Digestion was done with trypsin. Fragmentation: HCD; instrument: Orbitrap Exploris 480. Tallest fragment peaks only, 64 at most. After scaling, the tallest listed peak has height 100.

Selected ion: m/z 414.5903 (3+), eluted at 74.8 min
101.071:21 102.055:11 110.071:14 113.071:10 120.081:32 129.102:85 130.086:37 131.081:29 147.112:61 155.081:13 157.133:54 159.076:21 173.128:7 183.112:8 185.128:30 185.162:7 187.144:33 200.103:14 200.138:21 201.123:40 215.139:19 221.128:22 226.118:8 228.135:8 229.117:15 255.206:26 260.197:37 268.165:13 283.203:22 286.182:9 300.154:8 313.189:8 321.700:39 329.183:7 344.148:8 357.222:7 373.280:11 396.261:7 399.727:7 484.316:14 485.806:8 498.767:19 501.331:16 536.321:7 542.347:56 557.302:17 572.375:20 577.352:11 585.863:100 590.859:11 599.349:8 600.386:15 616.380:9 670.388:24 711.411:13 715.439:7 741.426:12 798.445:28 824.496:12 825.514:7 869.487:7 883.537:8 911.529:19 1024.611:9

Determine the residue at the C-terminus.
Residue: lysine (K).

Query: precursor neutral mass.
In daltons, 1240.749, from (m/z − 1.00728) × 3.

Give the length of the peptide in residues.
11 residues long.

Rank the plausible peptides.
ASLRELAQILK, probability 0.99

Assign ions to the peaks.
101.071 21 immonium Q
102.055 11 immonium E
110.071 14 unknown
113.071 10 unknown
120.081 32 unknown
129.102 85 y1-H2O
130.086 37 y1-NH3
131.081 29 a2
147.112 61 y1
155.081 13 unknown
157.133 54 unknown
159.076 21 b2
173.128 7 unknown
183.112 8 unknown
185.128 30 unknown
185.162 7 unknown
187.144 33 y3++
200.103 14 unknown
200.138 21 unknown
201.123 40 unknown
215.139 19 unknown
221.128 22 unknown
226.118 8 unknown
228.135 8 unknown
229.117 15 unknown
255.206 26 unknown
260.197 37 y2
268.165 13 unknown
283.203 22 unknown
286.182 9 unknown
300.154 8 unknown
313.189 8 int LAQ
321.700 39 unknown
329.183 7 unknown
344.148 8 unknown
357.222 7 int SLR
373.280 11 y3
396.261 7 unknown
399.727 7 unknown
484.316 14 y4-NH3
485.806 8 y8++
498.767 19 unknown
501.331 16 unknown
536.321 7 unknown
542.347 56 y9++
557.302 17 b5
572.375 20 y5
577.352 11 y10-NH3++
585.863 100 y10++
590.859 11 unknown
599.349 8 unknown
600.386 15 unknown
616.380 9 unknown
670.388 24 b6
711.411 13 unknown
715.439 7 unknown
741.426 12 b7
798.445 28 unknown
824.496 12 unknown
825.514 7 unknown
869.487 7 b8
883.537 8 unknown
911.529 19 unknown
1024.611 9 unknown

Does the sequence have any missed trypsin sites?
1, C-terminal to R4.

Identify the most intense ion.
The signal at m/z 585.863 is annotated y10++: the last 10 residues (SLRELAQILK), charge 2+.

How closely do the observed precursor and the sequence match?
The computed m/z is 414.5907; the error is therefore -1.0 ppm.